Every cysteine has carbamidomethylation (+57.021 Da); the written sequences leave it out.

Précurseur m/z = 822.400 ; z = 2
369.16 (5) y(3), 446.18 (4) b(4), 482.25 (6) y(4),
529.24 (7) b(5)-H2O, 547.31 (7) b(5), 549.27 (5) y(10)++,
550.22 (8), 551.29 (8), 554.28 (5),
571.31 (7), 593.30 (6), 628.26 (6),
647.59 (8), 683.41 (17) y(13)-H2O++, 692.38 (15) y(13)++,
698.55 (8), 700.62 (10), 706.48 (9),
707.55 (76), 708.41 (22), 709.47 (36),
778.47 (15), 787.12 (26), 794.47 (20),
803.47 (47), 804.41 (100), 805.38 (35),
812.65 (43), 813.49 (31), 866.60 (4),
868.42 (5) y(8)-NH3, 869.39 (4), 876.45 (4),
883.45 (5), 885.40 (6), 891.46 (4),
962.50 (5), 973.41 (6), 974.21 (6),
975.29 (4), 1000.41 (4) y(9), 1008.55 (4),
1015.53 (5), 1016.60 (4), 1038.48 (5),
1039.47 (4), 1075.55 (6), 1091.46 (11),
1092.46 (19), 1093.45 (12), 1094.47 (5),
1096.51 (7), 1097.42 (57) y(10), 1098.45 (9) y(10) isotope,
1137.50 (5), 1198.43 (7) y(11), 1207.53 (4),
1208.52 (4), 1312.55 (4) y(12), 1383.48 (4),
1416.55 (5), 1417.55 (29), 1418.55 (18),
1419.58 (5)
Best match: IFANTPDSGCVLGMR[+6.0201]
Certainty: 0.99
PTMs: a heavy SILAC label on R15; Chemical formula: C63[13C]6H112N20O22S2; Theoretical neutral mass: 1642.7903 Da; Backbone bonds with an ion: 7 of 14; Protein: ATP-dependent 6-phosphofructokinase, muscle type (PFKM, P08237); Position in protein: 700-714; Taxon: Homo sapiens; Neutral mass: 1642.785 Da; Residues whose order the peaks leave open: I1-F2, D7-V11, G13-R15

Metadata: The biological source of the sample is Homo sapiens. SILAC-labelled 293T cells transfected with tagged constructs; streptavidin affinity purification; pooled samples on SDS-PAGE, in-gel trypsin digestion; nanoLC C18 reversed phase, Orbitrap Velos Pro, data-dependent Top20 CID. Sample details: strain: 293T; material: cell lysate; extract: streptavidin affinity purification. Proteins were cut into peptides with trypsin. Note that the instrument was LTQ Orbitrap Velos. Fragment m/z values are accurate only to about 0.5.